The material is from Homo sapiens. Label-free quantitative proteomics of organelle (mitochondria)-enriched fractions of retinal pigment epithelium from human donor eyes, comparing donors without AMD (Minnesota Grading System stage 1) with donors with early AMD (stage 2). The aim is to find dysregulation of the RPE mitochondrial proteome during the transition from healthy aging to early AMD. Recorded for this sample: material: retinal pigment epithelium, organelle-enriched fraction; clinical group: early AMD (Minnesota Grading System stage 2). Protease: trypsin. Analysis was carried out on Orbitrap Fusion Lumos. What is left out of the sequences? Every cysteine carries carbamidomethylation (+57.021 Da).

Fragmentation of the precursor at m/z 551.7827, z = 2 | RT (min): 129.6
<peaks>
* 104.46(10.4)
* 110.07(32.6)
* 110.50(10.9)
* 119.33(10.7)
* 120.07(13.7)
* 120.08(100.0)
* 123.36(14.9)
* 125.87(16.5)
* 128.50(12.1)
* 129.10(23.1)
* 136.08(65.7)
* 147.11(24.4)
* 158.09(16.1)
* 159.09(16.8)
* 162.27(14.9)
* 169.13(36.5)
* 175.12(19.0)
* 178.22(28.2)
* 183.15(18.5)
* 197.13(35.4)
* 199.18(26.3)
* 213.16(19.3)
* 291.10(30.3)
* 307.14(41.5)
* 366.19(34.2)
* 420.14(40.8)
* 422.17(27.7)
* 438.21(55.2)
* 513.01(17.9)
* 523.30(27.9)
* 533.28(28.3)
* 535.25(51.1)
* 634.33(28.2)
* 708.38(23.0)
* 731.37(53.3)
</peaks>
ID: [-17.0265]-QIFPVLDCK, confident
Elemental formula: C51H79N11O14S
Theoretical neutral mass: 1101.5529 Da
Bond coverage: 6 of 8
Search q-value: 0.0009
From protein: ATP-dependent RNA helicase SUPV3L1, mitochondrial (SUPV3L1, Q8IYB8)
Stretches of unproven order: Q1-F3
Peaks accounted for: 147.11 -> y1 | 307.14 -> y2 | 422.17 -> y3 | 535.25 -> y4 | 634.33 -> y5 | 731.37 -> y6 | 366.19 -> y6(2+) | 129.10 -> y1-H2O | 197.13 -> a2 | 120.08 -> imm. F